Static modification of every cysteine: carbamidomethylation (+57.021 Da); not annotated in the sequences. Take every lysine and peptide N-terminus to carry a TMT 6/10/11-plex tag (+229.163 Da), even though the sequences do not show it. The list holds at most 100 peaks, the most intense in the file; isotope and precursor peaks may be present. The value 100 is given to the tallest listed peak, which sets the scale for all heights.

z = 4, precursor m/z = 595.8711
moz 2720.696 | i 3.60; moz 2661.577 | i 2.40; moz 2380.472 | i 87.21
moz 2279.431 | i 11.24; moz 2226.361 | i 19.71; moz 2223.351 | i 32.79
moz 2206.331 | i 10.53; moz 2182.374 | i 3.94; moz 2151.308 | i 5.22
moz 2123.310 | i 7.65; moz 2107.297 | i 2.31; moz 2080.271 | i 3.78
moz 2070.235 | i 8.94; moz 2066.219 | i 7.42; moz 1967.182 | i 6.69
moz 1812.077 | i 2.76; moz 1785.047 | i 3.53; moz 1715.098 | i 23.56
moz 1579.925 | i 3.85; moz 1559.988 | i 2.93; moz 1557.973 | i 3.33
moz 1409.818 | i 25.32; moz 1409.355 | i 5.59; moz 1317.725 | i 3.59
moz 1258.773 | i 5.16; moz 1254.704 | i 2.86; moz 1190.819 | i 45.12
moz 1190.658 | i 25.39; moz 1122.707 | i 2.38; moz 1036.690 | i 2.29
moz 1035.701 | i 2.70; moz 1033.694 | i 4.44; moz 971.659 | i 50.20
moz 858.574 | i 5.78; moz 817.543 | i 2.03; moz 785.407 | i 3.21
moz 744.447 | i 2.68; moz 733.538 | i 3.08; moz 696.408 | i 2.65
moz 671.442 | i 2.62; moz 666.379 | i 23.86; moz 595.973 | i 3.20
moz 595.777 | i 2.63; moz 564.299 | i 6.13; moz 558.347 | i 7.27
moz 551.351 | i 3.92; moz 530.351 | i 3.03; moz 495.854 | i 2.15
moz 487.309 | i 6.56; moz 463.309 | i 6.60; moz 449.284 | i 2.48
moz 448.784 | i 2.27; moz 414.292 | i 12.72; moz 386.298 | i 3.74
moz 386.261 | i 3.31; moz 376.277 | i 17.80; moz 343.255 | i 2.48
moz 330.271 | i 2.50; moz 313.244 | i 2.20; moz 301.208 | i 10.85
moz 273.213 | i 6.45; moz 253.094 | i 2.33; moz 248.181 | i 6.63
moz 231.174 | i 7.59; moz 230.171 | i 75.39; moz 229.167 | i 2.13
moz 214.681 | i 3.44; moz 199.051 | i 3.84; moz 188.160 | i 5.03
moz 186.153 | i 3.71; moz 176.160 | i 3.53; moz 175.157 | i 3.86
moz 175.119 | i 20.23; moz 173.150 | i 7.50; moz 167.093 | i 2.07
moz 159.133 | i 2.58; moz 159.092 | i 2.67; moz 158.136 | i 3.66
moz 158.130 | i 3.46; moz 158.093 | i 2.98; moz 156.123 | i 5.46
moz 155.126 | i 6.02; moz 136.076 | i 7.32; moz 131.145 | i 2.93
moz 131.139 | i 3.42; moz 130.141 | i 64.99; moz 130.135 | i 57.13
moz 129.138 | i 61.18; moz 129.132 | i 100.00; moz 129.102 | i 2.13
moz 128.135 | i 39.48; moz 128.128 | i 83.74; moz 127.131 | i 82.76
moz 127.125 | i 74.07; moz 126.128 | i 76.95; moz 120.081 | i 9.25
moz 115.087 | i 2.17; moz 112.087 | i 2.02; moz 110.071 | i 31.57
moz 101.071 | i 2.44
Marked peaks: 110.071 is immonium H, 112.087 is immonium R-NH3, 126.128 is tag reporter, 127.125 is tag reporter, 127.131 is tag reporter, 128.128 is tag reporter, 128.135 is tag reporter, 129.132 is tag reporter, 129.138 is tag reporter, 130.135 is tag reporter, 130.141 is tag reporter, 131.139 is tag reporter, 131.145 is tag reporter, 158.093 is y1-NH3, 175.119 is y1, 230.171 is whole tag, 231.174 is whole tag 13C, 273.213 is a1, 301.208 is b1, 386.298 is a2, 414.292 is b2, 530.351 is int(KAT), 551.351 is b3, 666.379 is b4, 671.442 is y4-NH3, 696.408 is b9-H2O++, 858.574 is y6, 971.659 is y7, 1122.707 is b6, 1258.773 is y10, 1409.818 is b9, 1579.925 is b11, 1715.098 is y12, 1967.182 is y14, 2080.271 is y15, 2107.297 is b14, 2380.472 is p
Sequence: AIHDVKATDLGLGKVR (99%)
Modifications: only the fixed ones
Calculated monoisotopic mass: 2379.4570 Da
Backbone bonds with an ion: 10 of 15
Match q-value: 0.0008
Protein's organism: Homo sapiens

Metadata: Material from Homo sapiens was analysed. Recorded for this sample: strain: iPSC line with NKX2-1 GFP and SFTPC tdTomato reporters; material: iPSC-derived alveolar epithelial type 2 cells; genotype: doxycycline-inducible KRAS G12D in AAVS1; extract: whole proteome; tmt mix: doxycycline vs vehicle. The proteins had been digested by trypsin. Spectra were acquired on Q Exactive HF-X. Fragment m/z values are singly charged equivalents where a charge could be assigned, and as recorded otherwise.